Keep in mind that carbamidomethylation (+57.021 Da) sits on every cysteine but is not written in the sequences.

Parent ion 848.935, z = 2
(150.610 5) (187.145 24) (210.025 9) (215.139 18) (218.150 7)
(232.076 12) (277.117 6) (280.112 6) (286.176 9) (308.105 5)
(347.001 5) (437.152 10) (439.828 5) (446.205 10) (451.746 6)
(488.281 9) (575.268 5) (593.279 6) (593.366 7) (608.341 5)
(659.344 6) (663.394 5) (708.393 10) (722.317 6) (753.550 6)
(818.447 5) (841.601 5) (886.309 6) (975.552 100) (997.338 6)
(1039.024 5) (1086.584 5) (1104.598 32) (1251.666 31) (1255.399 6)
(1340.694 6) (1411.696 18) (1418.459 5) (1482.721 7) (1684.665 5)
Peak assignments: 218.150 [y2] | 593.366 [y5] | 708.393 [y6] | 975.552 [y9] | 488.281 [y9^2] | 1104.598 [y10] | 1251.666 [y11] | 1411.696 [y12] | 1482.721 [y13] | 215.139 [b2] | 286.176 [b3] | 446.205 [b4] | 593.279 [b5] | 722.317 [b6] | 1086.584 [y10-H2O] | 575.268 [b5-H2O] | 187.145 [a2] | 232.076 [int. AC] | 277.117 [int. FE] | 280.112 [int. CF-CO] | 308.105 [int. CF] | 437.152 [int. CFE] | 659.344 [int. PAVDYI]
Putative IDs:
* TLACFEPAVDYIVAK (99%)
Monoisotopic mass: 1695.8542 Da
Cleavages seen: 8 of 14
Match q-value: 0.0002
Protein match: Carbamoyl phosphate synthase large chain (carB, A0A916KMT1)
Location: 349-363
Organism: Dehalococcoides mccartyi
Precursor neutral mass: 1695.855 Da
Order not shown by the fragments: T1-L2, P7-V9, Y11-V13, A14-K15

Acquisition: Taxonomy: Dehalococcoides mccartyi CBDB1. Conditions of this sample: strain: CBDB1; material: cells; medium: carbonate-buffered synthetic medium with acetate, hydrogen and 1,2,3-trichlorobenzene. Proteins were proteolysed with trypsin.